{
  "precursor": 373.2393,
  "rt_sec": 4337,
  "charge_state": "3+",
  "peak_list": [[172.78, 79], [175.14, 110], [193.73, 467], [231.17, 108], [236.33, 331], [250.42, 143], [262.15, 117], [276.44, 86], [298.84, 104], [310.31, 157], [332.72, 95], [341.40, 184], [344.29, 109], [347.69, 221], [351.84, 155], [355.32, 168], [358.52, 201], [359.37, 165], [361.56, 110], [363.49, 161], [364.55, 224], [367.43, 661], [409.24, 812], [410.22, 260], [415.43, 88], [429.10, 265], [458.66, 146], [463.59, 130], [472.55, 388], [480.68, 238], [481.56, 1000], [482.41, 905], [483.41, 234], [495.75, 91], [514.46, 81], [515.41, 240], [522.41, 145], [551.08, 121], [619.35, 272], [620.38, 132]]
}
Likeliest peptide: (tmt)-RIPLFSR 0.35; else (tmt)-RLPLFSR 0.30; else (tmt)-RLPIFSR 0.30
Neutral mass: 1116.696 Da
Fragment annotation (first sequence): 409.24 = y3, 193.73 = b1^2, 472.55 = b6^2, 619.35 = y5, 429.10 = b5^2, 410.22 = y3 iso1, 355.32 = b4^2, 310.31 = y5^2, 522.41 = y4, 250.42 = b2^2, 620.38 = y5 iso1, 262.15 = y2, 175.14 = y1, 298.84 = b3^2

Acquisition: Taxonomy: Homo sapiens. Protein digestion was performed with trypsin. Setup: Orbitrap Fusion Lumos, CID. The fragment scans are low resolution (about ±0.5 m/z).